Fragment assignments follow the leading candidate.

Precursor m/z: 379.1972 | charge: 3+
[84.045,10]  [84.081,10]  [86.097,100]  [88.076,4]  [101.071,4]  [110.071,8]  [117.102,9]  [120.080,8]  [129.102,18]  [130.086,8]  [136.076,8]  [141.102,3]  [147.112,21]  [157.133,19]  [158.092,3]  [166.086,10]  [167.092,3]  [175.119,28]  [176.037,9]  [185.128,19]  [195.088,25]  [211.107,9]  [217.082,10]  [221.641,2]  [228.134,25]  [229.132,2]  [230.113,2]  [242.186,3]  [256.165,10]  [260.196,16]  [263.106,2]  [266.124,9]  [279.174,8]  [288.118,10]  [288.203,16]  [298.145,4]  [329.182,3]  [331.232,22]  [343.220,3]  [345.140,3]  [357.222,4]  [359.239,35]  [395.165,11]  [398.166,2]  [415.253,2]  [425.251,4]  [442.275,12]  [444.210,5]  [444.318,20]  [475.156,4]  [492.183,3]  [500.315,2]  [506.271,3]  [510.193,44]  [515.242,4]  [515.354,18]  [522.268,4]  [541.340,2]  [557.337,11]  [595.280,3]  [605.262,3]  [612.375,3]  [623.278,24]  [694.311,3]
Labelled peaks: no assignments
Proposed peptide: not identified
Observed mass: 1134.570 Da

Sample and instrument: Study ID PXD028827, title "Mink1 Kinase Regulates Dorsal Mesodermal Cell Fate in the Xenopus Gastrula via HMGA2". The sample was prepared from Xenopus tropicalis. Sample conditions: material: whole embryo lysate, soluble fraction; genotype: mink1 crispant; treatment: Cas9 with mink1 sgRNA injection; time: stage 12. The instrument was LTQ Orbitrap Elite.